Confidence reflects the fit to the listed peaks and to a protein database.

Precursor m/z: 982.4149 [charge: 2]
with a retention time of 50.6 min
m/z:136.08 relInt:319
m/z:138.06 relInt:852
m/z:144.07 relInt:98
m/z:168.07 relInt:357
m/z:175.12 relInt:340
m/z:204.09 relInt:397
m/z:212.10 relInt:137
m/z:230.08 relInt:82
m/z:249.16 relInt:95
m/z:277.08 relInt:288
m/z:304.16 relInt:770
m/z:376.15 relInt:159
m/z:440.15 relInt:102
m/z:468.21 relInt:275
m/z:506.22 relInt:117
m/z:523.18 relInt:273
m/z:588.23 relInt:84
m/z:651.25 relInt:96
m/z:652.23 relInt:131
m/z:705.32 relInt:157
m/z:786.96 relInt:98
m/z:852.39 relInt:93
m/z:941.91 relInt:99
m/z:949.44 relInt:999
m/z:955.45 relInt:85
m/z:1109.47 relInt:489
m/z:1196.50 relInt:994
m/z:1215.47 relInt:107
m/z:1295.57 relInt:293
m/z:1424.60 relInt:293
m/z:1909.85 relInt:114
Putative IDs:
  QTYM(ox)EVSC(cam)PFAQSDER, 99%
Modified residues: oxidation on M4 and carbamidomethylation on C8
Chemical formula: C81H122N22O31S2
Precursor mass error: +3.3 ppm
Share of listed intensity explained: 69%
Bond coverage: 10 of 15
Protein match: VWFD domain-containing protein (DPMN_056666, A0A9D4HTT9)
Position in protein: 889-904
Species: Dreissena polymorpha
Observed mass: 1962.815 Da
Residues the ladder does not order: Q1-M4, A11-Q12, S13-D14
Interpreted peaks:
136.08,Y immonium
175.12,y1+
212.10,b2-H2O+
277.08,M(ox)E internal
304.16,y2+
376.15,b3-NH3+
440.15,YM(ox)E internal
506.22,y4+
523.18,b4-NH3+
651.25,b5-H2O+
652.23,b5-NH3+
705.32,y6+
852.39,y7+
949.44,y8+
1109.47,y9+
1196.50,y10+
1295.57,y11+
1424.60,y12+

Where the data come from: Origin (species): Dreissena polymorpha. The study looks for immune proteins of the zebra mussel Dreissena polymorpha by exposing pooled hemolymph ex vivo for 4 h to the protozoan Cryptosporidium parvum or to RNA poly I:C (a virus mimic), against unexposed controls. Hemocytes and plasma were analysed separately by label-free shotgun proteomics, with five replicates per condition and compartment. Cleavage enzyme: trypsin. Tandem mass spectra were obtained on Q Exactive HF.